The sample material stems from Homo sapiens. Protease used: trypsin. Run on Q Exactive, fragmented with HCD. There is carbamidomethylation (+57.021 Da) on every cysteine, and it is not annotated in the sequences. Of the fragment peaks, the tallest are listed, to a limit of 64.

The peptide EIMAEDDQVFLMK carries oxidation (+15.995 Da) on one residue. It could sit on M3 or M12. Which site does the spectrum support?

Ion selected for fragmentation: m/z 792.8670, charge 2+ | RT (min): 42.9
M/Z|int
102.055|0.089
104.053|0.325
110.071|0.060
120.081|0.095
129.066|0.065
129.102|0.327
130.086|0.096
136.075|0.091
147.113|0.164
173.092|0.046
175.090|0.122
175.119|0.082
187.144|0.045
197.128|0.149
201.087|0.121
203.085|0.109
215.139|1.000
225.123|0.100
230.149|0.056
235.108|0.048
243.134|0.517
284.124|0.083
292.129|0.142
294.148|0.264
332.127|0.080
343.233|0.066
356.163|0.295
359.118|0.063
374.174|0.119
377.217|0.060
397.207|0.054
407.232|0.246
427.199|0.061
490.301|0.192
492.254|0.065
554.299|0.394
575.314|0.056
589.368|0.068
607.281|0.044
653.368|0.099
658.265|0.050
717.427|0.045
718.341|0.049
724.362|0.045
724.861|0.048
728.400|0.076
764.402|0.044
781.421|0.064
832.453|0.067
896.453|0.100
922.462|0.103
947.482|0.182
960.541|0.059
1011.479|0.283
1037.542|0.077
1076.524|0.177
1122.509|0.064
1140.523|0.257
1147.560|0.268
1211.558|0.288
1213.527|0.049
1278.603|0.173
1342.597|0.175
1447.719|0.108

With the modification at M12, the peptide reads EIMAEDDQVFLM(ox)K. Placement on M12 fits y4 at 554.299, y8 at 1011.479 and y10 at 1211.558; placement on M3 does not.

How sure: 0.99
Fragment assignments:
a2	215.139
b2	243.134
y4	554.299
y1-H2O	129.102
immonium M	104.053
b3-H2O	356.163
y10	1211.558
y8	1011.479
y10-CH4SO	1147.560
y2	294.148
y9	1140.523
y3	407.232
y4-CH4SO	490.301
y8-CH4SO	947.482
y9-CH4SO	1076.524
y11	1342.597
y11-CH4SO	1278.603
y1	147.113
internal MA-CO	175.090
internal AE	201.087
b3	374.174
internal MA	203.085
b2-H2O	225.123
y7	896.453
y5	653.368
y1-NH3	130.086
immonium F	120.081
a1	102.055
internal MAE	332.127
y5-CH4SO	589.368
y7-CH4SO	832.453
y3-CH4SO	343.233
y6	781.421
y9-H2O	1122.509
internal DDQ	359.118
b4-H2O	427.199
y2-CH4SO	230.149
internal AE-CO	173.092
y6-CH4SO	717.427
y6-NH3	764.402